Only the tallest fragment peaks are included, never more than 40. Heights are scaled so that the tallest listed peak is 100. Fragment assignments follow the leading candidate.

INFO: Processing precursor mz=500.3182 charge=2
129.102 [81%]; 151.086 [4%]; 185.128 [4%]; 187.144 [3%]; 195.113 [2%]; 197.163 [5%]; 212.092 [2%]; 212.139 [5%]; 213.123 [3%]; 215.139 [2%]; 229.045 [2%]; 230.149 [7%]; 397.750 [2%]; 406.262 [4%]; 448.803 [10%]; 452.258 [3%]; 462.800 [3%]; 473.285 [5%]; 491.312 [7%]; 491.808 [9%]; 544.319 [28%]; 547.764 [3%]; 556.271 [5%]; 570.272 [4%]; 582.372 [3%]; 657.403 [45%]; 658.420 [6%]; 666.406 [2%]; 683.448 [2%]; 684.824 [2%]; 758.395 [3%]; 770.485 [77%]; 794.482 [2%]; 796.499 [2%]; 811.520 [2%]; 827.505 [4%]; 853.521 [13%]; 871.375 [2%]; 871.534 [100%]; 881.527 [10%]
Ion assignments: 473.285 [y4], 544.319 [y5], 657.403 [y6], 770.485 [y7], 871.534 [y8], 230.149 [b2], 683.448 [b6], 811.520 [b7], 406.262 [b7++], 462.800 [b8++], 853.521 [y8-H2O], 212.139 [b2-H2O], 213.123 [b2-NH3], 794.482 [b7-NH3], 397.750 [b7-NH3++], 491.312 [precursor-H2O++], 491.808 [precursor-NH3++], 185.128 [int. LA], 187.144 [int. TL-CO], 215.139 [int. TL]
Leading candidate: KTLLARQIG
Confidence: 0.99
Modified residues: none
Monoisotopic mass: 998.6237 Da
Precursor mass error: -1.8 ppm
Cleavages seen: 8 of 8
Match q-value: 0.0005
Residues the ladder does not order: none

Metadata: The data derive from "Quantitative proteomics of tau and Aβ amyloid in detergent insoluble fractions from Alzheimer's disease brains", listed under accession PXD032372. Biological source: Homo sapiens. Recorded for this sample: material: frontal cortex; clinical group: Alzheimer's disease. The peptides come from proteins digested with Lys-N. MS instrument: Orbitrap Eclipse | fragmentation: HCD.